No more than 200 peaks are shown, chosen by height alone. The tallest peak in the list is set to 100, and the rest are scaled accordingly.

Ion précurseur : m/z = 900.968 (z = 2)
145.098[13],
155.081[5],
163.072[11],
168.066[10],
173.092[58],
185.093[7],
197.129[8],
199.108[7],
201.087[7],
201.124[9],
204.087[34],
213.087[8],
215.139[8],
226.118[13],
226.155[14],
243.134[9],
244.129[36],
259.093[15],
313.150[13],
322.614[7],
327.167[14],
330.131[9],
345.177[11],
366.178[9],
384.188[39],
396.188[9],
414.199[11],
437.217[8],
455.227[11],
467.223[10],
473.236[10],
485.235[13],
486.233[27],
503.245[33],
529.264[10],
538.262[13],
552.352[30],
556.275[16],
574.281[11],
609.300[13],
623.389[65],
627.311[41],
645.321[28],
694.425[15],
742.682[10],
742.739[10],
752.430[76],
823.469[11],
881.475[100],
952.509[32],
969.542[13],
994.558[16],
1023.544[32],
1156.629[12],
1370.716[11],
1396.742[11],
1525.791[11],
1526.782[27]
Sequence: TAATSAAAPKVNLAEEISG
Chance of being right: 0.99
Other contenders: none
Mods: none | Calculated monoisotopic mass: 1799.9265 Da | Explained intensity: 44% | Cleavages seen: 10 of 18 | Species: Francisella tularensis | Neutral mass: 1799.921 Da | Residues the ladder does not order: T1-A2, S5-A6, P9-V11, N12-E15, S18-G19
Fragment annotation: y2 (163.072), y11 (1156.629), b2 (173.092), b3 (244.129), b4 (345.177), b6 (503.245), b7 (574.281), b8 (645.321), b11 (969.542), b15 (1396.742), b16 (1525.791), b2-H2O (155.081), b3-H2O (226.118), b4-H2O (327.167), b5-H2O (414.199), b6-H2O (485.235), b7-H2O (556.275), b8-H2O (627.311), b11-NH3 (952.509), a2 (145.098), int. AEE (330.131), int. PKVNL (552.352), int. PKVNLA (623.389)

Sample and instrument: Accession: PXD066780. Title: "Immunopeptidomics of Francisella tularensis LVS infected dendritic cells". No enzymatic digestion preceded the measurement of these peptides. Spectra from Q Exactive.